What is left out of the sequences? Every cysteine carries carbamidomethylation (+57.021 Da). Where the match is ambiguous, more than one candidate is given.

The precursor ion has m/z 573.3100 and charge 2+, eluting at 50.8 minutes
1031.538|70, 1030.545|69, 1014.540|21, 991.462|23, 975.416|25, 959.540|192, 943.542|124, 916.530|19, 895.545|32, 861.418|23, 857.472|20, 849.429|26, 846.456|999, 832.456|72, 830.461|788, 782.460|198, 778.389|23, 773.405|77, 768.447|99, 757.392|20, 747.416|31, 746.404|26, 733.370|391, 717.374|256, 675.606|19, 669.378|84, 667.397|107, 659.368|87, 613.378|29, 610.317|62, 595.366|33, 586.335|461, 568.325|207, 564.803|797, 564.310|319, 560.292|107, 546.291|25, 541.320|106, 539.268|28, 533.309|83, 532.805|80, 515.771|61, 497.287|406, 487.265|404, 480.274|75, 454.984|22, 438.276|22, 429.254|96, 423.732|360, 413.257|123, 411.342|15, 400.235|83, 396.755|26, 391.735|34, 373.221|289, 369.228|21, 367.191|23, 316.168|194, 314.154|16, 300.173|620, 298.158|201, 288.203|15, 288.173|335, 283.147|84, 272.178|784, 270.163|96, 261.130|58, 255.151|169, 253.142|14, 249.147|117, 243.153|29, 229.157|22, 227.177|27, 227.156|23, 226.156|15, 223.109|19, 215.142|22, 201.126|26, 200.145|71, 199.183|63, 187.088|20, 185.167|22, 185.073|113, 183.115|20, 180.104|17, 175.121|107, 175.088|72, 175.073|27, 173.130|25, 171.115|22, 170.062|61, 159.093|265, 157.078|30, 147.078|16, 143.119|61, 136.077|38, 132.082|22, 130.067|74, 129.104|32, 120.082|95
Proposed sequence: WLLM[+15.9949]VNPTR (confidence 90%)
Modified residues: oxidation on M4
Precursor error: -0.7 ppm
Matched intensity: 57%
From protein: NUAK family SNF1-like kinase 2 (NUAK2, Q9H093)
Residues: 282-290
Taxon: Homo sapiens
Neutral mass: 1144.605 Da
Order not fixed by the main ion series: P7-T8
Marked peaks: y(1) = 175.12, y(3) = 373.22, y(4) = 487.27, y(5) = 586.34, y(6) = 733.37, y(6)²⁺ = 367.19, y(7) = 846.46, y(7)²⁺ = 423.73, y(8) = 959.54, y(8)²⁺ = 480.27, b(2) = 300.17, b(3) = 413.26, b(4) = 560.29, b(5) = 659.37, b(6) = 773.41, y(5)-H2O = 568.33, y(7)-CH4SO = 782.46, y(7)-CH4SO²⁺ = 391.74, y(8)-CH4SO = 895.55, b(5)-CH4SO = 595.37, a(2) = 272.18, precursor-H2O²⁺ = 564.31, precursor-NH3²⁺ = 564.80, internal LL-CO = 199.18, internal LL = 227.18, internal LM[+15.9949] = 261.13, immonium W = 159.09

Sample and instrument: Derived from Homo sapiens. The digest was prepared with trypsin. Precursors were fragmented using HCD.